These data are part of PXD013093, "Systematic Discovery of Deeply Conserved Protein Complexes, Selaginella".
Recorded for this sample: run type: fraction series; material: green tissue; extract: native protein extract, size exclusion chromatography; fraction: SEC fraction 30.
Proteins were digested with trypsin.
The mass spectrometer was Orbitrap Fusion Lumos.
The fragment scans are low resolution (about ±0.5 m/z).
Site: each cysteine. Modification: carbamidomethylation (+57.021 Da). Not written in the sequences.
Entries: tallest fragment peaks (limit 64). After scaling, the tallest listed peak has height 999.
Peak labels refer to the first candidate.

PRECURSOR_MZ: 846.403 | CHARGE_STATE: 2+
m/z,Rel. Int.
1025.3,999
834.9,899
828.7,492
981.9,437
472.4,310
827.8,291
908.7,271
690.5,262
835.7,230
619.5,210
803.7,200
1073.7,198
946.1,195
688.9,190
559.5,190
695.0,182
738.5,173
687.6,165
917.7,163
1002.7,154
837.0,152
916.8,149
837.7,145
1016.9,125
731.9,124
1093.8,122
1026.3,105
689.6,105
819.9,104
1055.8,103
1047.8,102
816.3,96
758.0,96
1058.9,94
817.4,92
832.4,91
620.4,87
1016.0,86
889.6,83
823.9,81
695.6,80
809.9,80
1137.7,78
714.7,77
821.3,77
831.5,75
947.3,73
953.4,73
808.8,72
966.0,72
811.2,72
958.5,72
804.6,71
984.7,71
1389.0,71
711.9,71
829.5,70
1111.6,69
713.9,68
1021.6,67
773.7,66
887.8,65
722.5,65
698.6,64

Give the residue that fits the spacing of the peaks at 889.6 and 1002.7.
Difference 113.1, in line with leucine or isoleucine (L/I) (residue mass 113.1).

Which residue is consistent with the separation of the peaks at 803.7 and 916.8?
A residue mass of 113.1, that of leucine or isoleucine (L/I), matches the observed gap of 113.1.

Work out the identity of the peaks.
619.5 (y5); 690.5 (y6 +A); 803.7 (y7 +I); 916.8 (y8 +I); 1047.8 (y9 +M); 1389.0 (y12 +PDE); 695.0 (y12^2); 738.5 (y13^2 +S); 889.6 (b8); 1002.7 (b9 +I); 1073.7 (b10 +A); 984.7 (b9-H2O); 620.4 (y5 13C); 804.6 (y7 13C)

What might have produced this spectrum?
TDSPDEMIIAGWQTK, probability 0.99